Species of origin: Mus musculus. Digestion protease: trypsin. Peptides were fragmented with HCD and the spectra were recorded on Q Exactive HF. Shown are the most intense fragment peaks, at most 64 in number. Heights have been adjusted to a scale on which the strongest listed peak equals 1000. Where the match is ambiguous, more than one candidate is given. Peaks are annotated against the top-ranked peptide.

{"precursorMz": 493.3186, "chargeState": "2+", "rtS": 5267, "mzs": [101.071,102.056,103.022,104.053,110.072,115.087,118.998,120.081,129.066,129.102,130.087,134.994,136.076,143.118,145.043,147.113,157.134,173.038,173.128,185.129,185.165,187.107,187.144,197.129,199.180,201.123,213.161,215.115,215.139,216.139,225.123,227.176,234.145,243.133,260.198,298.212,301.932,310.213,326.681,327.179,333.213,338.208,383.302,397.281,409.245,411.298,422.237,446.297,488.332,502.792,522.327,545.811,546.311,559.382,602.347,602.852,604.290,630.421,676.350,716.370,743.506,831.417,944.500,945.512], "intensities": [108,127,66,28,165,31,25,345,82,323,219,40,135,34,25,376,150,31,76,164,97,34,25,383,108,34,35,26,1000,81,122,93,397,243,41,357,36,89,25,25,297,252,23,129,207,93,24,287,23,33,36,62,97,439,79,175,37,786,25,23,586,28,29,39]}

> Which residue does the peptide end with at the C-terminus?
Lysine, symbol K.

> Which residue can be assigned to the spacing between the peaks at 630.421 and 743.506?
Subtraction gives 113.085, which matches the residue mass of leucine or isoleucine (L/I) (113.084).

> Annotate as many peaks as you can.
m/z 147.113: y1
m/z 234.145: y2
m/z 333.213: y3
m/z 446.297: y4
m/z 559.382: y5
m/z 630.421: y6
m/z 743.506: y7
m/z 243.133: b2
m/z 129.102: y1-H2O
m/z 130.087: y1-NH3
m/z 225.123: b2-H2O
m/z 338.208: b3-H2O
m/z 409.245: b4-H2O
m/z 522.327: b5-H2O
m/z 102.056: a1
m/z 215.139: a2
m/z 157.134: int(IA-CO)
m/z 185.129: int(IA)
m/z 185.165: int(LV-CO)
m/z 187.107: int(VS)
m/z 199.180: int(II-CO)
m/z 213.161: int(LV)
m/z 227.176: int(II)
m/z 298.212: int(IIA)
m/z 397.281: int(ALLV)
m/z 411.298: int(IIAL)

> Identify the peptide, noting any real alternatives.
EIIALLVSK
How sure: 0.99

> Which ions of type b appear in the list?
b2.

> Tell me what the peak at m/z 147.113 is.
At m/z 147.113 the ion is y1, which denotes the last residue (K), charge 1+.